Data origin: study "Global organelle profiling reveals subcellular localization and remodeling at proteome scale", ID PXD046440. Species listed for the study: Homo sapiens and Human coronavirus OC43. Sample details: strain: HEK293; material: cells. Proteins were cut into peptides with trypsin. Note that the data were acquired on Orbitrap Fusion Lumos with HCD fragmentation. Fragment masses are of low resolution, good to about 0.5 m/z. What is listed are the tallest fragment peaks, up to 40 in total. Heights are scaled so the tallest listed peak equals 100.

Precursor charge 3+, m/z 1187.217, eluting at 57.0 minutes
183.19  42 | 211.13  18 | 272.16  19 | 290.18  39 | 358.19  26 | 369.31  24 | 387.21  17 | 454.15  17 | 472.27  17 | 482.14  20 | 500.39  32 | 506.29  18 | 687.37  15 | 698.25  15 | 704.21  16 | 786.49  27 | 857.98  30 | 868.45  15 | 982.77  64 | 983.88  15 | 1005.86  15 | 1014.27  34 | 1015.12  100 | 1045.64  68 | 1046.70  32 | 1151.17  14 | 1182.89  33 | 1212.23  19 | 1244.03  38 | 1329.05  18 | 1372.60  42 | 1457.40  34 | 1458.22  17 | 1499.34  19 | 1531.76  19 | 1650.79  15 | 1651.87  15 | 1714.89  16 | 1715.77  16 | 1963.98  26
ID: EC[Carbamidomethyl]PLFGLSGINASSVPTDGSGPSM[Oxidation]HPSELIAEMR
Match confidence: 90%
Modifications: carbamidomethylation on C2 and oxidation on M24; Molecular formula: C150H239N41O53S3; Theoretical neutral mass: 3558.6429 Da; Share of listed intensity explained: 53%
Peaks accounted for:
506.29 y4
1045.64 y9
1182.89 y10
1714.89 y16
857.98 y16^2
1014.27 y19^2
1151.17 y22^2
1244.03 y24^2
1329.05 y26^2
1372.60 y27^2
1457.40 y29^2
290.18 b2
387.21 b3
500.39 b4
272.16 b2-H2O
369.31 b3-H2O
687.37 b6-NH3
472.27 a4
1005.86 y19-H2O^2 or y19-NH3^2
1046.70 y9 M+1
1715.77 y16 M+1